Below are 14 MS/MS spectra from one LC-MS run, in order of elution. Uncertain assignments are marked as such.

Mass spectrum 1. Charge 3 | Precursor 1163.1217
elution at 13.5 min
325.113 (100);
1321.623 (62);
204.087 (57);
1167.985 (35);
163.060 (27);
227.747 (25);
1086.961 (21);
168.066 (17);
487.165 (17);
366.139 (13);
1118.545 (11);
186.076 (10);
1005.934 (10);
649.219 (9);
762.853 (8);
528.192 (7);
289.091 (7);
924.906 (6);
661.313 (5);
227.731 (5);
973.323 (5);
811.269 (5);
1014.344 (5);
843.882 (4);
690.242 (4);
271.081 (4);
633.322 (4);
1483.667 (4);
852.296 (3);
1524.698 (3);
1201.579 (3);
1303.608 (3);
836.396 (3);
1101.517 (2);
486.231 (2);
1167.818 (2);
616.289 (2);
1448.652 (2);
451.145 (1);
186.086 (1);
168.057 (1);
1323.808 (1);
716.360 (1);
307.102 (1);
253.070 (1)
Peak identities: nothing assigned
Call: not identified

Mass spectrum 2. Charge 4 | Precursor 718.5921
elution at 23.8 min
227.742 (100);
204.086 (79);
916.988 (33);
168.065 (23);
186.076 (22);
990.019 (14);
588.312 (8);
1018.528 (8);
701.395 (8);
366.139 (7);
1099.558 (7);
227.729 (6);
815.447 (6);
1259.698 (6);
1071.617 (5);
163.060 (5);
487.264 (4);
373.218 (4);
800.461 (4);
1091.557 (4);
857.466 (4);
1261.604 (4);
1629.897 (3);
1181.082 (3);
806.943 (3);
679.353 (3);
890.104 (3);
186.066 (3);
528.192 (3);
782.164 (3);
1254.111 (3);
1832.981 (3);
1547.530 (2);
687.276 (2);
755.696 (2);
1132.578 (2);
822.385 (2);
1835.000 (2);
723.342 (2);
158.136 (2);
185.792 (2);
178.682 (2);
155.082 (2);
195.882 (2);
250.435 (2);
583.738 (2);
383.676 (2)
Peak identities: ox HexNAc-2H2O = 168.07; ox HexNAc-H2O = 186.08; ox HexNAc = 204.09; ox HexHexNAc = 366.14; y3 = 373.22; y4 = 487.26; ox Hex2HexNAc = 528.19; y5 = 588.31; Y2+++ = 679.35; y6 = 701.40; y7 = 800.46; Y0++ = 815.45; Y1++ = 916.99; Y1+Fuc++ = 990.02; Y2++ = 1018.53; y10 = 1071.62; Y2+Fuc++ = 1091.56; Y3++ = 1099.56; y12 = 1259.70; Y5++ = 1261.60; Y0 = 1629.90; Y1 = 1832.98
Call: GKAN(+1241.45)STGTLVITNPTR 90%
Mass error: +0.1 ppm

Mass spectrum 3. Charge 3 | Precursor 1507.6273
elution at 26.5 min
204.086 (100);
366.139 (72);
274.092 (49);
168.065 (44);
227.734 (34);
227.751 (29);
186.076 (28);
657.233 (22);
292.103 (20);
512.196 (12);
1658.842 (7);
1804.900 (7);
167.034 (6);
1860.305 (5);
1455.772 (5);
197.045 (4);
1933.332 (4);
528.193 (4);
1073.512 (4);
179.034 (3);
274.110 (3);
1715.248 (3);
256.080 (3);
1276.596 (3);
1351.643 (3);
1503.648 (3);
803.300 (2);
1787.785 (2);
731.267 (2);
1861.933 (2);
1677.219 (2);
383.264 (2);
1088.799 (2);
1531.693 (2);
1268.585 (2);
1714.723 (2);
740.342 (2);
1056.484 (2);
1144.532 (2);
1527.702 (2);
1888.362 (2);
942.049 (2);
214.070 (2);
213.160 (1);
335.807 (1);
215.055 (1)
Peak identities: ox HexNAc-2H2O = 168.07; ox HexNAc-H2O = 186.08; ox HexNAc = 204.09; b2 = 213.16; ox NeuAc-H2O = 274.09; ox NeuAc = 292.10; ox HexHexNAc = 366.14; b4 = 383.26; ox HexHexNAcFuc = 512.20; ox Hex2HexNAc = 528.19; ox HexHexNAcNeuAc = 657.23; y10-NH3 = 1056.48; y10 = 1073.51; y11 = 1144.53; Y0 = 1455.77; Y1 = 1658.84; Y1+Fuc = 1804.90; Y2 = 1861.93
Call: VLVAPPSEEANTTK with an N-glycan of about 3065 Da, composition not settled 90%

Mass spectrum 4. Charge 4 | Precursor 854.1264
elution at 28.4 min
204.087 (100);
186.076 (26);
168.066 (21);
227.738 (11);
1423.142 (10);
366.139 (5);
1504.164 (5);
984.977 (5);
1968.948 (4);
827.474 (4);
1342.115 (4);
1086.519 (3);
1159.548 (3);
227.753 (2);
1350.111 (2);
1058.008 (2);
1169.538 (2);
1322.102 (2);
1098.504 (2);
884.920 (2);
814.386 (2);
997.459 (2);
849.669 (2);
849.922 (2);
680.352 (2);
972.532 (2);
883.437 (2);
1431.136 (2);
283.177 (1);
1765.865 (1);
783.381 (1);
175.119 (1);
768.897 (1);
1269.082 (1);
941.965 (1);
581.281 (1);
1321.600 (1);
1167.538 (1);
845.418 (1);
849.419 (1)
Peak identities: ox HexNAc-2H2O = 168.07; y1 = 175.12; ox HexNAc-H2O = 186.08; ox HexNAc = 204.09; PGK internal = 283.18; ox HexHexNAc = 366.14; y4 = 581.28; y5 = 680.35; y14++ = 783.38; Y0++ = 883.44; Y1++ = 984.98; y8 = 997.46; Y1+Fuc++ = 1058.01; b11 = 1086.52; y9 = 1098.50; Y2+Fuc++ = 1159.55; Y3++ = 1167.54; y10 = 1169.54; Y0 = 1765.87; Y1 = 1968.95
Call: ISPGKN(+1647.61)ATGMEVGWYR 90%
Mass error: +0.4 ppm

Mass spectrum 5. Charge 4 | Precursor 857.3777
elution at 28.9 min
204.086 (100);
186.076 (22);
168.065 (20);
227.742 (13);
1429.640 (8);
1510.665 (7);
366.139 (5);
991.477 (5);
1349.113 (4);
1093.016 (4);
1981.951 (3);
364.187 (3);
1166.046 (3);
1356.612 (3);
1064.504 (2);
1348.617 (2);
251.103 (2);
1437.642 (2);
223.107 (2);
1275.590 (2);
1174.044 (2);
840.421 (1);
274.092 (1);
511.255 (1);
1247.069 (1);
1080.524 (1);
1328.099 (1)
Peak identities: ox HexNAc-2H2O = 168.07; ox HexNAc-H2O = 186.08; ox HexNAc = 204.09; a2 = 223.11; b2 = 251.10; b3 = 364.19; ox HexHexNAc = 366.14; b4 = 511.26; Y1++ = 991.48; Y1+Fuc++ = 1064.50; Y2++ = 1093.02; Y2+Fuc++ = 1166.05; Y3++ = 1174.04; Y1 = 1981.95
Call: SYIFIYDGNKN(+1647.61)STTR 90%
Mass error: +1.4 ppm

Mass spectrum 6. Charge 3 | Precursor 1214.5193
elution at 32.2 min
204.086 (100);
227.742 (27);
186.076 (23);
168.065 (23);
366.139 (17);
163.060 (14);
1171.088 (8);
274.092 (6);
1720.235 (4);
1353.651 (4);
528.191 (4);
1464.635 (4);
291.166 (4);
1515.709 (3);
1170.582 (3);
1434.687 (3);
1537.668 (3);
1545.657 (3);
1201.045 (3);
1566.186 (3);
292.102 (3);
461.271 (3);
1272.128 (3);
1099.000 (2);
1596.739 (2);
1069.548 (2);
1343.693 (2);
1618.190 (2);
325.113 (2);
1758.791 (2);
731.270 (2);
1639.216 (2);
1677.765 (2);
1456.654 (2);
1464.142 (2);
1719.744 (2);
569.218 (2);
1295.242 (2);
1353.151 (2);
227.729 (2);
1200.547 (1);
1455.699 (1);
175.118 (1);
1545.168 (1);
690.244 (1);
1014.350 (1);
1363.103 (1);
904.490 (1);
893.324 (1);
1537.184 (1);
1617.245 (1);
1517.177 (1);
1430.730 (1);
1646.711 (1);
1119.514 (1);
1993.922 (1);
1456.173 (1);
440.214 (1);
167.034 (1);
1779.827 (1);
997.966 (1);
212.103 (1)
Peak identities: ox HexNAc-2H2O = 168.07; ox HexNAc-H2O = 186.08; ox HexNAc = 204.09; PN internal = 212.10; y3 = 291.17; ox HexHexNAc = 366.14; PNLD internal = 440.21; y5 = 461.27; ox Hex2HexNAc = 528.19; b7-NH3 = 731.27; y9 = 904.49; Y1++ = 1099.00; Y2++ = 1200.55; Y2++ isotope = 1201.05; y13 = 1343.69; y14 = 1430.73; Y0 = 1993.92
Call: TNSTC(+57.02)SPNLDAC(+57.02)LVAVSGK plus an N-glycan near 1648 Da; its composition is open 90%

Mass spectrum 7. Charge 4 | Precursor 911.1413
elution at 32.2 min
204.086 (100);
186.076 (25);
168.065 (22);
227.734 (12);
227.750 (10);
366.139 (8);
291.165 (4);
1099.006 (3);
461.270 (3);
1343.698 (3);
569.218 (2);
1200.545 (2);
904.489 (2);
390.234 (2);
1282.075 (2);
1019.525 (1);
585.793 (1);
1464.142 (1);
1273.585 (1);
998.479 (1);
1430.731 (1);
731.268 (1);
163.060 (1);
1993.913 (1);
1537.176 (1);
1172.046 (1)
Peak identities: ox HexNAc-2H2O = 168.07; ox HexNAc-H2O = 186.08; ox HexNAc = 204.09; y3 = 291.17; ox HexHexNAc = 366.14; y4 = 390.23; y5 = 461.27; b7-NH3 = 731.27; y9 = 904.49; y10 = 1019.53; Y1++ = 1099.01; Y1+Fuc++ = 1172.05; Y2++ = 1200.55; Y2+Fuc++ = 1273.59; y13 = 1343.70; y14 = 1430.73; Y0 = 1993.91
Call: TN(+1647.61)STC(+57.02)SPNLDAC(+57.02)LVAVSGK 90%
Mass error: -0.4 ppm

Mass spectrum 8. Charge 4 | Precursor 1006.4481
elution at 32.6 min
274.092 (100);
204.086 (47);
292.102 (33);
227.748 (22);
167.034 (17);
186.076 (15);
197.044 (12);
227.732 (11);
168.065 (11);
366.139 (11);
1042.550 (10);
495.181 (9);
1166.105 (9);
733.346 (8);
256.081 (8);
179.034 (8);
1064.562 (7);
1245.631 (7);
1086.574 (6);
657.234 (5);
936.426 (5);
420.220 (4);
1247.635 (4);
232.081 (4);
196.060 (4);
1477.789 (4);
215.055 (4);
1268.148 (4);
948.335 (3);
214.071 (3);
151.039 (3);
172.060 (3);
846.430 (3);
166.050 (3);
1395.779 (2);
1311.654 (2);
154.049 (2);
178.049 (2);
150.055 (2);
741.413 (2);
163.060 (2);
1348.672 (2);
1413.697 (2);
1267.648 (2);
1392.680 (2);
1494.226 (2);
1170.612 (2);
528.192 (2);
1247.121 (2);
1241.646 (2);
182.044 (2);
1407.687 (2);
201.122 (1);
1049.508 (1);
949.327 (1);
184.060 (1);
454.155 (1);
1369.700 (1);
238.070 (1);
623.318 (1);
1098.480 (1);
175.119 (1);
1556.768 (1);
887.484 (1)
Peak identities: ox HexNAc-2H2O = 168.07; y1 = 175.12; ox HexNAc-H2O = 186.08; b2 = 201.12; ox HexNAc = 204.09; ox NeuAc-H2O = 274.09; ox NeuAc = 292.10; ox HexHexNAc = 366.14; y4 = 420.22; ox Hex2HexNAc = 528.19; ox HexHexNAcNeuAc = 657.23; y7 = 733.35; b8-H2O = 741.41; y8 = 846.43; b9 = 887.48; y10 = 1042.55; Y0++ = 1064.56; b11 = 1086.57; Y1++ = 1166.11; y11 = 1170.61; y12 = 1241.65; y13 = 1369.70; b14 = 1395.78
Call: TVLTGTSVQAQPVLPTDSASR + O-linked sugar of composition HexNAc2Hex2NeuAc4 (+1894.646 Da) (site open) 90%

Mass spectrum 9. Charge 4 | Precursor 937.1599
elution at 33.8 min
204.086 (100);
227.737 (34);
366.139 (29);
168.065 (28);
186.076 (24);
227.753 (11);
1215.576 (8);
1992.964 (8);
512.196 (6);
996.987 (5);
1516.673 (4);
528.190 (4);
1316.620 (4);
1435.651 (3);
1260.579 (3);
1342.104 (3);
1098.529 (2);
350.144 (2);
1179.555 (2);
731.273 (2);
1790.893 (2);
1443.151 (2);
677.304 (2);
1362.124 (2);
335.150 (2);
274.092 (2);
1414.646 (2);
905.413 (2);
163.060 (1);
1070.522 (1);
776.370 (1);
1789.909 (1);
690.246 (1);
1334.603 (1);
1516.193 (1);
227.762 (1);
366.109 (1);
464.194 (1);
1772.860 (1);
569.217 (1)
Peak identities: ox HexNAc-2H2O = 168.07; ox HexNAc-H2O = 186.08; ox HexNAc = 204.09; y2 = 335.15; ox HexHexNAc = 366.14; y3 = 464.19; ox HexHexNAcFuc = 512.20; ox Hex2HexNAc = 528.19; y5 = 677.30; y6 = 776.37; y7 = 905.41; Y1++ = 996.99; Y2++ = 1098.53; Y3++ = 1179.56; y10 = 1215.58; Y4++ = 1260.58; y11 = 1316.62; Y1 = 1992.96
Call: FLNVTPNVEVNVEC(+57.02)R, glycosylated (about 1956 Da of glycan, composition uncertain) 90%

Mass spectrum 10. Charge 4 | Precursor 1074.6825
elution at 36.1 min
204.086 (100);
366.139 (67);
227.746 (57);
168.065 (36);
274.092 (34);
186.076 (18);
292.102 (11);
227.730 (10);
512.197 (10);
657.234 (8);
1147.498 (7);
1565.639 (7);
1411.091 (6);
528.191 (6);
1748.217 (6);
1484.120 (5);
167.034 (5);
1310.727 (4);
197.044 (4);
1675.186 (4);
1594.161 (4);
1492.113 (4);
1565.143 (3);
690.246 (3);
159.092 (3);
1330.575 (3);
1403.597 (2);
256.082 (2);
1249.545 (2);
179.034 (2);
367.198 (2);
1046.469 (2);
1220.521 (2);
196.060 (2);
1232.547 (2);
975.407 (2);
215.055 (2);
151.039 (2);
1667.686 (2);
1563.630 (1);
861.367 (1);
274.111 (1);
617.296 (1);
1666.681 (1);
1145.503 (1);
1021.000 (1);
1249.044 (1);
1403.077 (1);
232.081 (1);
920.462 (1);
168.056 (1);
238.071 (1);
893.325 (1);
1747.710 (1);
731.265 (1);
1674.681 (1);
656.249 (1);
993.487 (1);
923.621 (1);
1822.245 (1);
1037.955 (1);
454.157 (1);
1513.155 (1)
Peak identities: immonium W = 159.09; ox HexNAc-2H2O = 168.07; ox HexNAc-H2O = 186.08; ox HexNAc = 204.09; ox NeuAc-H2O = 274.09; ox NeuAc = 292.10; ox HexHexNAc = 366.14; y3 = 367.20; ox Hex2HexNAc = 528.19; y5 = 617.30; ox HexHexNAcNeuAc = 657.23; y7 = 861.37; y8 = 975.41; y10 = 1145.50; Y1++ = 1147.50; y11 = 1232.55; Y2++ = 1249.04; Y2++ isotope = 1249.55; Y4++ = 1411.09; Y5++ = 1492.11; y14 = 1563.63
Call: LDWLGNC(+57.02)SGLNDESYGYK plus an N-glycan near 2205 Da; its composition is open 90%

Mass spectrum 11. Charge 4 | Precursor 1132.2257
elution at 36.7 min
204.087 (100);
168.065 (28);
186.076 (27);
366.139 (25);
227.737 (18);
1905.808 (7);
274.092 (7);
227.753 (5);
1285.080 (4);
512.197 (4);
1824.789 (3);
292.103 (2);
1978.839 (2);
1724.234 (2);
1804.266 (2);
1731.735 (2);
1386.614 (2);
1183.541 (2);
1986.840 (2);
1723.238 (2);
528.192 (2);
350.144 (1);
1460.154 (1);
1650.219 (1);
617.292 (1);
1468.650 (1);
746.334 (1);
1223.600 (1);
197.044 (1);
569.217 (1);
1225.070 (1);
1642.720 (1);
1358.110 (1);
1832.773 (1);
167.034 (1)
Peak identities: nothing assigned
Call: unassigned

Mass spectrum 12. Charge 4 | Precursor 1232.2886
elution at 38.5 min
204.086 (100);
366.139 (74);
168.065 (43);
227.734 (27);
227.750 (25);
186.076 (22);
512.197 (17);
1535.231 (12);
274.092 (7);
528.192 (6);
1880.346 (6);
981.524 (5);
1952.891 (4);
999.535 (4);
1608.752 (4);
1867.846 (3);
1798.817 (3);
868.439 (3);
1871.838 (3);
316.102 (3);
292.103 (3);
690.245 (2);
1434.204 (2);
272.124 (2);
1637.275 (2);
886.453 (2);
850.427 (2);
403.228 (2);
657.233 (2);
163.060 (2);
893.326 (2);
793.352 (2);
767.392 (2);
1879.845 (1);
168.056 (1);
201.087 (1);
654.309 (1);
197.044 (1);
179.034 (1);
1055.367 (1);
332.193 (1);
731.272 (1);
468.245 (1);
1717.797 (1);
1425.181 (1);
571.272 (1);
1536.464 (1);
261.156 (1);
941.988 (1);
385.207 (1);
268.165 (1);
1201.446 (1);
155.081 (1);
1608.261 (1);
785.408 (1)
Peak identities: PG internal = 155.08; ox HexNAc-2H2O = 168.07; ox HexNAc-H2O = 186.08; b2 = 201.09; ox HexNAc = 204.09; y2 = 261.16; LPG internal = 268.17; b3 = 272.12; ox NeuAc-H2O = 274.09; ox NeuAc = 292.10; y3 = 332.19; ox HexHexNAc = 366.14; b4 = 385.21; y4 = 403.23; ox HexHexNAcFuc = 512.20; ox Hex2HexNAc = 528.19; b6 = 571.27; b7-H2O = 654.31; ox HexHexNAcNeuAc = 657.23; b8-H2O = 767.39; b8 = 785.41; y7 = 793.35; b9-H2O = 868.44; b9 = 886.45; b10-H2O = 981.52; b10 = 999.54; Y1++ = 1535.23; Y1+Fuc++ = 1608.26; Y1+Fuc++ isotope = 1608.75; Y3++ = 1717.80; Y4++ = 1798.82; y18 = 1867.85; Y5++ = 1879.85; Y5++ isotope = 1880.35
Call: AEALGETLTLPGLVSADN(+2059.73)GTYTC(+57.02)EAANK 90%
Mass error: +4.1 ppm

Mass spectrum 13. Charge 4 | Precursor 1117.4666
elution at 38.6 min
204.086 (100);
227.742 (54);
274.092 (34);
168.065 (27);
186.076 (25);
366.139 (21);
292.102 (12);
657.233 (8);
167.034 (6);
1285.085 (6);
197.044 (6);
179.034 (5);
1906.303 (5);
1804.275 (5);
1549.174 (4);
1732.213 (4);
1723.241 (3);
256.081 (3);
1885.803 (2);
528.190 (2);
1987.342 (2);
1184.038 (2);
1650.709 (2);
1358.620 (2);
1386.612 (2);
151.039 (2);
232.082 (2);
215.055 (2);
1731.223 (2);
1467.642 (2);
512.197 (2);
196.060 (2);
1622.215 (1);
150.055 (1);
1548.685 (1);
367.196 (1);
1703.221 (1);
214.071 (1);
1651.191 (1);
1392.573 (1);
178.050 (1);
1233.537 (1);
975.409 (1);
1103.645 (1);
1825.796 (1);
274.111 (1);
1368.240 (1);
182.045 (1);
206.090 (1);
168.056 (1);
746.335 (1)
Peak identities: ox HexNAc-2H2O = 168.07; ox HexNAc-H2O = 186.08; ox HexNAc = 204.09; ox NeuAc-H2O = 274.09; ox NeuAc = 292.10; ox HexHexNAc = 366.14; y3 = 367.20; ox HexHexNAcFuc = 512.20; ox Hex2HexNAc = 528.19; ox HexHexNAcNeuAc = 657.23; y6 = 746.34; y8 = 975.41; Y1++ = 1285.09; Y2++ = 1386.61; y12 = 1392.57; Y3++ = 1467.64; Y4++ = 1548.69; Y4++ isotope = 1549.17
Call: FKLDWLGN(+2100.76)C(+57.02)SGLNDESYGYK 90%
Mass error: +1.6 ppm

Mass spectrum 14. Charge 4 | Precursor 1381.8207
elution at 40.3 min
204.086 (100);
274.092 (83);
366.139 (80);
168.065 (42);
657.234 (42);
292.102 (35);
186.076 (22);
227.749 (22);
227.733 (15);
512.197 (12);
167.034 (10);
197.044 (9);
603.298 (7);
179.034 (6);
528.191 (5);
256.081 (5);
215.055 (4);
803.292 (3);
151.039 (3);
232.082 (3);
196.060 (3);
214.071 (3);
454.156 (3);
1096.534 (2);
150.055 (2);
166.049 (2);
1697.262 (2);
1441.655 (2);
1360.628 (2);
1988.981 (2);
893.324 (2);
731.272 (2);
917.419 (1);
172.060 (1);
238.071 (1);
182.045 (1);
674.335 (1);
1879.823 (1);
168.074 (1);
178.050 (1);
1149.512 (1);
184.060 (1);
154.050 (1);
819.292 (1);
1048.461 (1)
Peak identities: ox HexNAc-2H2O = 168.07; ox HexNAc-H2O = 186.08; ox HexNAc = 204.09; ox NeuAc-H2O = 274.09; ox NeuAc = 292.10; ox HexHexNAc = 366.14; ox HexHexNAcFuc = 512.20; ox Hex2HexNAc = 528.19; y5 = 603.30; ox HexHexNAcNeuAc = 657.23; y6 = 674.34; y8 = 917.42; y9 = 1048.46; Y1++ = 1096.53; y10 = 1149.51; Y0 = 1988.98
Call: AVISLLN(+3534.24)ETMNEAPEETK at M+1 90%

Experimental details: Digestion enzyme: trypsin. MS/MS fragmentation: HCD.